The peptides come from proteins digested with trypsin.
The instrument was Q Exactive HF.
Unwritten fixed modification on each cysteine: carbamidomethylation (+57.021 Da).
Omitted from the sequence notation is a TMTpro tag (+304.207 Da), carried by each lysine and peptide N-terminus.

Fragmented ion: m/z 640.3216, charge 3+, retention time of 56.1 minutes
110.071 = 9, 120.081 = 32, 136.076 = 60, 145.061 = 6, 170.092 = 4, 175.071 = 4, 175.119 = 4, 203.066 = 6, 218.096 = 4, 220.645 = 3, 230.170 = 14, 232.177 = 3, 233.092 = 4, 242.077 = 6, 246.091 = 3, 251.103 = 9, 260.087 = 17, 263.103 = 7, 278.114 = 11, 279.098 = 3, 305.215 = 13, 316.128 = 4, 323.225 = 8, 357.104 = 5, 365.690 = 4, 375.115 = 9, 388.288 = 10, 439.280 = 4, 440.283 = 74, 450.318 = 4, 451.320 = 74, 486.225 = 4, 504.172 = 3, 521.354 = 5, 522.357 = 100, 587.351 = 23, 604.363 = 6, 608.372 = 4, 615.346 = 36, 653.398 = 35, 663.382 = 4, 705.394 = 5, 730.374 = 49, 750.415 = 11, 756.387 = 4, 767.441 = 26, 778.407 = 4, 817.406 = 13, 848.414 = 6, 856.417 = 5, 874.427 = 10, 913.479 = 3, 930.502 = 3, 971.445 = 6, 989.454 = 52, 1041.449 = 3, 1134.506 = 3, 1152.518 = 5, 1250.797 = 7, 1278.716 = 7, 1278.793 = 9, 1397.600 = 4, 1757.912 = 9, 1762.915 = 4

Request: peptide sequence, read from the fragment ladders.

Precursor m/z = 640.3216, charge = 3+, neutral mass = 1917.943 Da.

y ladder, starting at 19.018 for water plus a proton, read from the C-terminus:
y1 451.320: +432.302 = K(+304.21)
y2 522.357: +71.037 = A
y3 653.398: +131.041 = M
y4 767.441: +114.043 = N
y5 930.502: +163.061 = Y
What is left from the last y ion to MH+: 988.45 = residues left unassigned

Take a proton (1.007) as the start and read the b series from the N-terminus:
b2 615.346: +614.339 = a gap that could be F + Y, after taking off the terminal +304.21
b3 730.374: +115.028 = D
b4 817.406: +87.032 = S
b5 874.427: +57.021 = G
b6 989.454: +115.027 = D
b7 1152.518: +163.064 = Y
b9 1397.600: +245.082 = a gap that could be M + N
Delta (MH+ - H2O - last b): 503.34 = a gap that could be A + K(+304.21)

Sequence with mass gaps: (614.339 Da)DSGDYNMAK.

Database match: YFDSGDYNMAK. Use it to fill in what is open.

614.339: [TMTpro]-YF, 614.339 by calculation
Whole peptide: calculated 1917.943 Da, measured 1917.943.

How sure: 0.99
Annotated peaks: 451.320 = y1 +K | 522.357 = y2 +A | 653.398 = y3 +M | 767.441 = y4 +N | 930.502 = y5 +Y | 615.346 = b2 +YF | 730.374 = b3 +D | 817.406 = b4 +S | 874.427 = b5 +G | 989.454 = b6 +D | 1152.518 = b7 +Y | 1397.600 = b9 +NM | 750.415 = y4-NH3 | 913.479 = y5-NH3 | 856.417 = b5-H2O | 971.445 = b6-H2O | 1134.506 = b7-H2O | 440.283 = a1 | 587.351 = a2 | 145.061 = internal SG | 175.071 = internal DS-CO | 203.066 = internal DS | 218.096 = internal NM-CO | 242.077 = internal DSG-H2O | 246.091 = internal NM | 251.103 = internal DY-CO | 260.087 = internal DSG | 263.103 = internal FD | 278.114 = internal YN | 279.098 = internal DY | 375.115 = internal DSGD | 120.081 = imm F | 136.076 = imm Y | 305.215 = cleaved tag